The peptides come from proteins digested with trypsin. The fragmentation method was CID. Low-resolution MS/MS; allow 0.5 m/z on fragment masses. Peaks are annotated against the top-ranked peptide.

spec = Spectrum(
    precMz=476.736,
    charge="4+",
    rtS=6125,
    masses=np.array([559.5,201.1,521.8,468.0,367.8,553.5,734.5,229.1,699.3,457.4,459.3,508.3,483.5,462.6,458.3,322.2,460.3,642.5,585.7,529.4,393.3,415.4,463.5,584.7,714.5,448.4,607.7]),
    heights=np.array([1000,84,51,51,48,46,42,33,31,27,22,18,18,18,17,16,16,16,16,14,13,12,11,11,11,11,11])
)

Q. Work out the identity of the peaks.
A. y6 at 734.5, y6^2 at 367.8, y13^3 at 521.8, y14^3 +L at 559.5, b2 +DI at 229.1, b4 +LD at 457.4, a2 at 201.1

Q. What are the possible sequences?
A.
1) DILDGKYDHIPEDAFR (almost certain, 99%)